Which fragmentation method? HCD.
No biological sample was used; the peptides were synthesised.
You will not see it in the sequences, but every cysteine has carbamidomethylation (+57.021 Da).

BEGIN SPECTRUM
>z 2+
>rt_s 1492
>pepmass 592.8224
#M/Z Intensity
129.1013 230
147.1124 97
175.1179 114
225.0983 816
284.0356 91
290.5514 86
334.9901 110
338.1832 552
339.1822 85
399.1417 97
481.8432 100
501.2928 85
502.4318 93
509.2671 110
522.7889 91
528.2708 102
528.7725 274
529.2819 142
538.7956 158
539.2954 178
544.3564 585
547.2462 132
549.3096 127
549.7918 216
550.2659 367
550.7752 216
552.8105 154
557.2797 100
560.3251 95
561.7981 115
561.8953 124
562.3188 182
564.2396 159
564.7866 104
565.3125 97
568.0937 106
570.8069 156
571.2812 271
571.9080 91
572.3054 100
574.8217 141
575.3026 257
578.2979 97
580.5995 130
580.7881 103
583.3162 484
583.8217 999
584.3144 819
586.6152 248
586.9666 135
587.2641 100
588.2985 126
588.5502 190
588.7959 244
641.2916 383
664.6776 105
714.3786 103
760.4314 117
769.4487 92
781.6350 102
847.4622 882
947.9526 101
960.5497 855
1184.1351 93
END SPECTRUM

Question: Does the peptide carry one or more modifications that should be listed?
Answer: No reportable modification.

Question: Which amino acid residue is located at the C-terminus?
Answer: K (lysine).

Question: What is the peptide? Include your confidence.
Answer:
1. SHISTDLRQK	very high, 99%

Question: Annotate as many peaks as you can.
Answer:
129.10 y1-18
147.11 y1
225.10 b2
338.18 b3
544.36 y4
549.31 y9^2
583.82 p-18^2
584.31 p-17^2
641.29 b6
760.43 y6
847.46 y7
960.55 y8

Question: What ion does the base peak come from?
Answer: m/z 583.8217 corresponds to p-18^2, i.e. the whole peptide after loss of water.

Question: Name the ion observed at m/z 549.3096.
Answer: You are looking at y9^2 at m/z 549.3096, which corresponds to the last 9 residues (HISTDLRQK), charge 2+.